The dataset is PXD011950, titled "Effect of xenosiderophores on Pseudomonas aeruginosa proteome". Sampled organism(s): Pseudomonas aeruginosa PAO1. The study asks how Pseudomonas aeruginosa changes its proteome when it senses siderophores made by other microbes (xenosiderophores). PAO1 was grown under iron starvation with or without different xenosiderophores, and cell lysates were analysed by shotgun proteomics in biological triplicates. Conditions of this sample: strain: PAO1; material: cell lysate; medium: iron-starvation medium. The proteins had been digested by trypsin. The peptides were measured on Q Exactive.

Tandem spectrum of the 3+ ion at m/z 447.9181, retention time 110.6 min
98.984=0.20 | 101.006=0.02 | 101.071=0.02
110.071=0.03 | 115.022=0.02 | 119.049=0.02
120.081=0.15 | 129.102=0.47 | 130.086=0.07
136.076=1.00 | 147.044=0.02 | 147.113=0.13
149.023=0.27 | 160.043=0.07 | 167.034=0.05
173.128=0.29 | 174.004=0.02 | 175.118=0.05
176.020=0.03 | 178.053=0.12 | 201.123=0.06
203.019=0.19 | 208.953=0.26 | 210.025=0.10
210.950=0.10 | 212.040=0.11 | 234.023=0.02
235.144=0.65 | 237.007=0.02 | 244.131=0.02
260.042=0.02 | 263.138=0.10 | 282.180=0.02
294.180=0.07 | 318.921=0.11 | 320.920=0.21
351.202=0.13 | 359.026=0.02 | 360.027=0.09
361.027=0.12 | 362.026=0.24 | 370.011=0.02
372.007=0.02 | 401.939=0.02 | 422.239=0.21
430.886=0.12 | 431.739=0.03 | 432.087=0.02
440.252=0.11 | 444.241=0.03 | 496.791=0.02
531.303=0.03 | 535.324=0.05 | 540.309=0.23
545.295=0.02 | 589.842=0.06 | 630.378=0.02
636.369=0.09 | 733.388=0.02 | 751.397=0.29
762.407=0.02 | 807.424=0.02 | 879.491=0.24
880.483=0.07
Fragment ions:
147.113 y1
294.180 y2
351.202 y3
422.239 y4
535.324 y5
636.369 y6
751.397 y7
879.491 y8
440.252 y8(2+)
496.791 y9(2+)
540.309 y10(2+)
589.842 y11(2+)
263.138 b2
807.424 b7
129.102 y1-H2O
130.086 y1-NH3
733.388 y7-H2O
431.739 y8-NH3(2+)
531.303 y10-H2O(2+)
235.144 a2
173.128 int SL-CO
201.123 int SL
244.131 int KD
444.241 int SLKD
120.081 Imm-F
136.076 Imm-Y
Candidate: YVSLKDTIAGFK (prob. 99%)
Modified residues: none
Elemental formula: C63H100N14O18
Calculated monoisotopic mass: 1340.7340 Da
Precursor mass error: -1.1 ppm
Backbone bonds with an ion: 11 of 11
Protein: ATP synthase subunit beta (atpD, Q9HT20)
Location: 416-427
Protein's organism: Pseudomonas aeruginosa
Observed mass: 1340.732 Da
Order not fixed by the main ion series: none